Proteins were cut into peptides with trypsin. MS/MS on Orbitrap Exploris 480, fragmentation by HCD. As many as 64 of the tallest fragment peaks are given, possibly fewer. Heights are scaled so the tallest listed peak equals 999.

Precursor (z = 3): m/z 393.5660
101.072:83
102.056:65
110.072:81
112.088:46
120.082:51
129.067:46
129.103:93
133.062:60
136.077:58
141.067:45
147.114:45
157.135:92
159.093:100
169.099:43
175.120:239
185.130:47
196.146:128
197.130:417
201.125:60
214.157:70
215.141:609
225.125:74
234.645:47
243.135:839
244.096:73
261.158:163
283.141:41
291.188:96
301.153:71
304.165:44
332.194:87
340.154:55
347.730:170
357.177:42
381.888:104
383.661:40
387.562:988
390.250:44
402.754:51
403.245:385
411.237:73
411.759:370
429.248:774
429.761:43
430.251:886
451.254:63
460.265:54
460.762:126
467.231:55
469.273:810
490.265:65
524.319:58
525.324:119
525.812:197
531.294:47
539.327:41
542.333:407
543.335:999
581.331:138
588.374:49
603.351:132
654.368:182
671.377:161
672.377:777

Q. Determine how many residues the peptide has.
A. Number of residues: 9.

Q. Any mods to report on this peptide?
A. No.

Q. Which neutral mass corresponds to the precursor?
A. M = (m/z − 1.00728) × 3 = 1177.676 Da.

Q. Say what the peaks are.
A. y(1) (175.120), y(3)(2+) (234.645), y(4)(2+) (291.188), y(5)(2+) (347.730), y(6)(2+) (411.759), y(7)(2+) (469.273), y(8)(2+) (525.812), b(3) (357.177), y(3)-NH3 (451.254), y(6)-NH3(2+) (403.245), y(7)-H2O(2+) (460.265), y(7)-NH3(2+) (460.762), b(2)-NH3 (225.125), b(3)-NH3 (340.154), b(4)-H2O (467.231), a(1) (101.072), a(2) (214.157), parent-H2O(3+) (387.562), Imm-H (110.072), Imm-R-NH3 (112.088)

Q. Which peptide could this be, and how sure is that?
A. QLDQLLHRR
Match confidence: 99%

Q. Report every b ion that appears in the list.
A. b3.

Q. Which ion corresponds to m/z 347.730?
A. m/z 347.730 = y(5)(2+); the last 5 residues (LLHRR), charge 2+.

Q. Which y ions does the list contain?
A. y1, y3, y4, y5, y6, y7 and y8.

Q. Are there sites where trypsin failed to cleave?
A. n = 1; after R8.